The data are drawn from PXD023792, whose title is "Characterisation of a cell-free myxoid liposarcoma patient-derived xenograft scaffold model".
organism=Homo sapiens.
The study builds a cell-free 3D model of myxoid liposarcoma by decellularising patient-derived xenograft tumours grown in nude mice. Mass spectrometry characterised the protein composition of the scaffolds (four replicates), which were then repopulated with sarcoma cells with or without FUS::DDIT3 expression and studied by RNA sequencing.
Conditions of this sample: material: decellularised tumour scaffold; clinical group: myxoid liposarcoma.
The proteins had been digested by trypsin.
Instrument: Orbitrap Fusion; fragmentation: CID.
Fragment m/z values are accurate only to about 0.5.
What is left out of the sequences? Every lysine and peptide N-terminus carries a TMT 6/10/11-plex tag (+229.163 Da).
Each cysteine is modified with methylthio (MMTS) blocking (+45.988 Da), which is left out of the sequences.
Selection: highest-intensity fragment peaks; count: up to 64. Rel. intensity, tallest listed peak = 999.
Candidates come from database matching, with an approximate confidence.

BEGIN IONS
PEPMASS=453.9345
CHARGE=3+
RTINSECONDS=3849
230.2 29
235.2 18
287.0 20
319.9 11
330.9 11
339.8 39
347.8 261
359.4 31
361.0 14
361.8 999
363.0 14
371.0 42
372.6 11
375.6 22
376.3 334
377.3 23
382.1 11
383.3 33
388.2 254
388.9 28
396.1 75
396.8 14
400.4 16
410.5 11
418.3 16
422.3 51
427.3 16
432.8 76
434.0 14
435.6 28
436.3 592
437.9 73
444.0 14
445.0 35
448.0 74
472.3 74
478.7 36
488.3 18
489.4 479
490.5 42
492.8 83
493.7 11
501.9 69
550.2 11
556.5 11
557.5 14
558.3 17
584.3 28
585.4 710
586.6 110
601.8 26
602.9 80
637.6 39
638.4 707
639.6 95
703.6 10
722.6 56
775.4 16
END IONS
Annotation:
* 361.8 = b4++
* 376.3 = y1
* 377.3 = y1 isotope
* 388.2 = y4++
* 436.3 = b5++
* 445.0 = y5++
* 472.3 = b2
* 489.4 = y2
* 490.5 = y2 isotope
* 492.8 = b6++
* 585.4 = b3
* 586.6 = b3 isotope
* 638.4 = y3
* 722.6 = b4
Proposed sequence: EILHCLK 99%
Modifications: only the fixed ones
Molecular formula: C55[13C]8H108N12[15N]2O14S2
Monoisotopic mass: 1358.7820 Da
Error: -0.2 ppm
Intensity explained: 74%
Cleavages seen: 5 of 6
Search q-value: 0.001
Protein: RNA cytosine C(5)-methyltransferase NSUN2 (NSUN2, Q08J23)
Residues: 89-95
Organism: Homo sapiens
Measured neutral mass: 1358.782 Da